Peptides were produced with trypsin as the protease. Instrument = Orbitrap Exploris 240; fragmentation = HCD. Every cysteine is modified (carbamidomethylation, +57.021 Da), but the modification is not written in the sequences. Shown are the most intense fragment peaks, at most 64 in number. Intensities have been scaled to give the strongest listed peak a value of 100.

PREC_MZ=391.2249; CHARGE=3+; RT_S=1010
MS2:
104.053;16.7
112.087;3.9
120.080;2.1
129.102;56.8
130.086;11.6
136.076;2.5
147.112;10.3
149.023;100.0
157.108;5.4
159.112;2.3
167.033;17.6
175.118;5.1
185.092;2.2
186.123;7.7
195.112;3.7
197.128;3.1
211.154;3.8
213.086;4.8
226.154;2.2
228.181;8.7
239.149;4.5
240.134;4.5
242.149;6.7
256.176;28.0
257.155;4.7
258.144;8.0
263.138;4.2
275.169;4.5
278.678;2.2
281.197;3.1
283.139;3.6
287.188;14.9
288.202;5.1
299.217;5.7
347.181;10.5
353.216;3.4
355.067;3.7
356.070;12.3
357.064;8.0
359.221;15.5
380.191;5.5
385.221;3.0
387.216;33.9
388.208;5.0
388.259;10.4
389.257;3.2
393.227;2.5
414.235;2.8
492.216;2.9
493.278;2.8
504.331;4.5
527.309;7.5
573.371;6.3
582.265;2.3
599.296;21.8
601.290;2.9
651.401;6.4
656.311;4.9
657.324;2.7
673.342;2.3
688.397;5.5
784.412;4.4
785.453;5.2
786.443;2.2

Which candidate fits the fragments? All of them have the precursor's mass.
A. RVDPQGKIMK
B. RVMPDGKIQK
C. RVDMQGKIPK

B, namely RVMPDGKIQK. Number of matched b and y ions: 2 for A, 13 for B and 2 for C.

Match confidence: confident
Fragment matches: 147.112 -> y1; 275.169 -> y2; 388.259 -> y3; 573.371 -> y5; 287.188 -> y5(2+); 688.397 -> y6; 785.453 -> y7; 393.227 -> y7(2+); 256.176 -> b2; 387.216 -> b3; 599.296 -> b5; 656.311 -> b6; 784.412 -> b7; 129.102 -> y1-H2O; 130.086 -> y1-NH3; 258.144 -> y2-NH3; 278.678 -> y5-NH3(2+); 239.149 -> b2-NH3; 120.080 -> b2-NH3(2+); 582.265 -> b5-NH3; 228.181 -> a2; 359.221 -> a3; 385.221 -> p-H2O(3+); 414.235 -> int. DGKI; 104.053 -> imm M; 112.087 -> imm R-NH3